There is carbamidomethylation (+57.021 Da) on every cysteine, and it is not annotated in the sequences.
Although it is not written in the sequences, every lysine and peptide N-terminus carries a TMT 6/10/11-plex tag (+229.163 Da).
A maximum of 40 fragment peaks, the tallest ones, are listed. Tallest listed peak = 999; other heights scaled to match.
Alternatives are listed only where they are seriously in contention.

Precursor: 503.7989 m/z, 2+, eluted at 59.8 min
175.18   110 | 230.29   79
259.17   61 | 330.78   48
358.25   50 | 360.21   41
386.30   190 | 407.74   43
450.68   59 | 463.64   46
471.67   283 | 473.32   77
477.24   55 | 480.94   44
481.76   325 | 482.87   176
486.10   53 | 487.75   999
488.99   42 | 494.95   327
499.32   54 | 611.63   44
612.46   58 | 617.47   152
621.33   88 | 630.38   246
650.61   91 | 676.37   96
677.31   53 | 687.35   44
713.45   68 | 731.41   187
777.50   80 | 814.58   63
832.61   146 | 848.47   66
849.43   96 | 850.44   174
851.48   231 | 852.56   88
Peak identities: {"175.18": "y(1)", "358.25": "a(2)", "360.21": "y(3)-NH3", "386.30": "b(2)", "494.95": "prec-H2O²⁺", "499.32": "b(3)", "612.46": "b(4)-H2O", "621.33": "y(5)", "630.38": "b(4)", "713.45": "b(5)-H2O", "731.41": "b(5)", "814.58": "b(6)-H2O", "832.61": "b(6)"}
Assignment: GVIMTTR [very high, 99%]
Mods: only the fixed ones
Theoretical neutral mass: 1005.5844 Da
Matched intensity: 31%
Cleavages seen: 5 of 6
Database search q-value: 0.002
Organism: Paratrimastix pyriformis
Observed mass: 1005.583 Da
Order not fixed by the main ion series: G1-V2

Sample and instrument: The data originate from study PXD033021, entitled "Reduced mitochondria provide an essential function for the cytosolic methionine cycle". The sample derives from Paratrimastix pyriformis. Sample details: material: cells; tmt channels: differential centrifugation subcellular fractions (LOPIT). Enzymatic digestion was performed using trypsin. Data were collected with CID fragmentation on Orbitrap Fusion. Fragments were measured at unit resolution, so match them within 0.5 m/z.